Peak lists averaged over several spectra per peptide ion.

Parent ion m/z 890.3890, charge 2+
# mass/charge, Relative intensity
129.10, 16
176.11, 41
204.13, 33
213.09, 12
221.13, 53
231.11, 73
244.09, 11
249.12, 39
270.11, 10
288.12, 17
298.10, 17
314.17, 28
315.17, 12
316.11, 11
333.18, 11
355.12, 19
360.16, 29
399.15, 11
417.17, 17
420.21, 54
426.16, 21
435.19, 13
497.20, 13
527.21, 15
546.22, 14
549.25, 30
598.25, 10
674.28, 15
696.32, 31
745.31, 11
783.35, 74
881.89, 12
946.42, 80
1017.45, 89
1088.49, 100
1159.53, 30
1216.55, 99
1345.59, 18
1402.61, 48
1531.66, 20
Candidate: FTEGEGAAAYSFESEGK
P(correct): 99%
PTMs: none
Monoisotopic mass: 1778.7635 Da
Cleavages seen: 14 of 16
Order taken from the database: F1-T2, G16-K17
What each peak is: y2 204.13; y3 333.18; y4 420.21; y5 549.25; y6 696.32; y7 783.35; y8 946.42; y9 1017.45; y10 1088.49; y11 1159.53; y12 1216.55; y13 1345.59; y14 1402.61; y15 1531.66; b2 249.12; b4 435.19; y1-H2O 129.10; y3-H2O 315.17; b2-H2O 231.11; b3-H2O 360.16; b5-H2O 546.22; b7-H2O 674.28; b8-H2O 745.31; a2 221.13; int(GEG) 244.09; int(TEG-H2O) 270.11; int(TEG) 288.12; int(EGE-H2O) 298.10; int(EGE) 316.11; int(YSFE) 527.21

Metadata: Origin (species): Escherichia coli. Fragmented by HCD.